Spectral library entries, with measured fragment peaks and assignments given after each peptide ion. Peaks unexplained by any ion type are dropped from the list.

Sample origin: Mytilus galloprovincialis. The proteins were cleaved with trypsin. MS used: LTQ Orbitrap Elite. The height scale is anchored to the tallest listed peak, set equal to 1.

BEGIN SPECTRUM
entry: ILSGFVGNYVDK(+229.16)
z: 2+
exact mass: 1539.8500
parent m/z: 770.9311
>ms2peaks
120.0805 [0.87] [Imm-F], 136.0755 [0.16] [Imm-Y], 145.0606 [0.09] [internal SG], 157.0966 [0.04] [internal VG],
172.0711 [0.08] [internal GN], 173.1283 [0.02] [internal LS-CO], 177.1017 [0.17] [internal GF-CO], 183.1127 [0.04] [internal LS-H2O],
199.1802 [0.63] [a2], 201.1229 [0.10] [internal LS], 205.0968 [0.09] [internal GF], 219.1485 [0.10] [internal FV-CO],
227.1749 [0.29] [b2], 230.1696 [0.83] [cleaved tag], 240.1339 [0.20] [internal LSG-H2O], 247.1431 [0.03] [internal FV],
250.1173 [0.05] [internal NY-CO], 258.1440 [0.16] [internal LSG], 271.1392 [0.09] [internal VGN], 274.1169 [0.06] [internal SGF-H2O],
278.1127 [0.03] [internal NY], 292.1283 [0.59] [internal SGF], 296.1969 [0.03] [b3-H2O], 314.2072 [0.03] [b3],
335.1345 [0.09] [internal GNY], 353.2184 [0.05] [b4-H2O], 371.2290 [0.03] [b4], 376.2749 [1.00] [y1],
391.1973 [0.06] [internal SGFV], 405.2117 [0.09] [internal LSGF], 434.2017 [0.03] [internal VGNY], 490.3010 [0.06] [a5],
491.3014 [0.68] [y2], 500.2844 [0.03] [b5-H2O], 518.2946 [0.02] [b5], 590.3701 [0.67] [y3],
753.4332 [0.34] [y4], 850.4490 [0.02] [y5-NH3], 867.4731 [0.13] [y5], 907.4700 [0.07] [y6-NH3],
924.4948 [0.69] [y6], 1023.5638 [0.17] [y7]
END SPECTRUM
Match confidence: near certain